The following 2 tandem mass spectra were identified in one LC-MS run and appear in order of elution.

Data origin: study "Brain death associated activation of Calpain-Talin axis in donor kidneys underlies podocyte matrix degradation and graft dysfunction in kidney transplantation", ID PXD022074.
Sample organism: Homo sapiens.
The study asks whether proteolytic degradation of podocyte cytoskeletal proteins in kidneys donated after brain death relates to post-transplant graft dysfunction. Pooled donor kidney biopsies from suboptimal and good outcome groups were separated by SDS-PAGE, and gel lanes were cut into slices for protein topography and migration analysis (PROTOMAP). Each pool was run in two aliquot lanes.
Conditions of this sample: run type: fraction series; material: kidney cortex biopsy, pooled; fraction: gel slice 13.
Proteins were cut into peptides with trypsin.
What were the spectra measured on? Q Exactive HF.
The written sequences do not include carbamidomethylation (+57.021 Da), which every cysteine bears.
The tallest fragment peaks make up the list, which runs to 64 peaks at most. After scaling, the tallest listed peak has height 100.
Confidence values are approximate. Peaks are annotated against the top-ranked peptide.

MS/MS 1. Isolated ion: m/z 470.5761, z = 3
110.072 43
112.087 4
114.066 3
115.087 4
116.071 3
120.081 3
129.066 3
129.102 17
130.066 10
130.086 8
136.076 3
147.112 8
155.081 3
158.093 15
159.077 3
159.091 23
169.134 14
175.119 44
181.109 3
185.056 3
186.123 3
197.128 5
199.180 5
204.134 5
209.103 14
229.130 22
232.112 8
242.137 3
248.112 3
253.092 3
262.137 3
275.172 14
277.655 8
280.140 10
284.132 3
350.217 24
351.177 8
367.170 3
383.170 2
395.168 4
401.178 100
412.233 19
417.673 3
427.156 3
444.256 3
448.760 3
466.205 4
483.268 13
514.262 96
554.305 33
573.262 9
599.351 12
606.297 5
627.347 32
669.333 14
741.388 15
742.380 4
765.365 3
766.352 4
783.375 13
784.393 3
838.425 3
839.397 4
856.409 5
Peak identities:
401.178: b3+
514.262: b4+
110.072: immonium H
554.305: y6+
627.347: b5+
412.233: y4+
129.102: y1-H2O+
741.388: b6+
275.172: y3+
209.103: internal-AH
669.333: y7+
483.268: y5+
783.375: y8+
599.351: a5+
280.140: internal-AAH
147.112: y1+
351.177: internal-AAHA
130.086: y1-NH3+
277.655: y6++
204.134: y2+
856.409: b7+
839.397: b7-NH3+
395.168: internal-N(+0.98)AAH
766.352: y8-NH3+
112.087: immonium R-NH3
186.123: y2-H2O+
242.137: y5++
181.109: internal-AH-CO
129.066: internal-AG
383.170: b3-H2O+
Candidate: REDLLNN(+0.98)AAHAGK
Est. probability: 0.99

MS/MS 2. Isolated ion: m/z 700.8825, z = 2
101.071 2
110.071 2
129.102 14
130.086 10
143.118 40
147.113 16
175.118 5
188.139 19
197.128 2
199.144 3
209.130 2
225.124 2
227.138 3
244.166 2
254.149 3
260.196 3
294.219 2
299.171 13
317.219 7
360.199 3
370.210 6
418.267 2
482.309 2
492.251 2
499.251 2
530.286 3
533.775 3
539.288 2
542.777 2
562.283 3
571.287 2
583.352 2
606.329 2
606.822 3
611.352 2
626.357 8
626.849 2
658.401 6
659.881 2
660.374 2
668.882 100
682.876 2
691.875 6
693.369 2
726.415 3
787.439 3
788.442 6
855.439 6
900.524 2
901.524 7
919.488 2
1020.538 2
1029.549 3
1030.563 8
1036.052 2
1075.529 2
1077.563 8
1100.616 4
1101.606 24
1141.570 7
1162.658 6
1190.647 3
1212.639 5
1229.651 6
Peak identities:
668.882: prec-CH4SO++
147.113: y1+
129.102: y1-H2O+
130.086: y1-NH3+
1077.563: b10-CH4SO+
1141.570: b10+
317.219: y3+
691.875: prec-H2O++
855.439: b7+
260.196: y2+
1190.647: b11-CH4SO+
562.283: b10-H2O++
726.415: y7-CH4SO+
199.144: a2+
227.138: b2+
533.775: b9-H2O++
571.287: b10++
611.352: b5+
418.267: y4+
542.777: b9++
492.251: b8++
209.130: b2-H2O+
482.309: b4+
101.071: immonium Q
Candidate: (+26.02)-ISVREPM(+15.99)QTGIK
Est. probability: 0.85
Alternative assignments: something else (0.15)